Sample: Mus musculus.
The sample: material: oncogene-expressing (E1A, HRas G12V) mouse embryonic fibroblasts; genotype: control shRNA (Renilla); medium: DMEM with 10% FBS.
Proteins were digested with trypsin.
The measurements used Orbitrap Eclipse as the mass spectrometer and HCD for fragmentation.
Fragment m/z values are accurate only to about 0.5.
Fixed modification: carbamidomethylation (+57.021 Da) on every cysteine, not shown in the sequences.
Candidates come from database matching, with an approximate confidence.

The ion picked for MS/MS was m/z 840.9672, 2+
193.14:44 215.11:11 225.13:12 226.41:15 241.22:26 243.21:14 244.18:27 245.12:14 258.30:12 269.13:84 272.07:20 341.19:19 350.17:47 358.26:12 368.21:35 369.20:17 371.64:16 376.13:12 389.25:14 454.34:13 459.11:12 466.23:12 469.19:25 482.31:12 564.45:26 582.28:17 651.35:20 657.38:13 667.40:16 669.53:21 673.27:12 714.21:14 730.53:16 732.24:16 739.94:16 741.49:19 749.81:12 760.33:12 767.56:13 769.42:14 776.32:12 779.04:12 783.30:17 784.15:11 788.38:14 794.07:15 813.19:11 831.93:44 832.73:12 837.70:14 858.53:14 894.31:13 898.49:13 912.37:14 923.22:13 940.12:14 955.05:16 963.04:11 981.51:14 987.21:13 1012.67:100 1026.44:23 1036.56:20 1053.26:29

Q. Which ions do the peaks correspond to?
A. 241.22 a(2), 269.13 b(2), 272.07 y(2), 350.17 b(3)-H2O, 368.21 b(3), 469.19 b(4), 564.45 b(5)-H2O, 582.28 b(5), 651.35 b(6)-H2O, 657.38 y(12)++, 669.53 b(6), 730.53 y(6), 831.93 p-H2O++, 858.53 y(7), 1012.67 y(9)

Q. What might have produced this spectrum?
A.
#1 HMVTLSPGQVLFVPR, probability 99%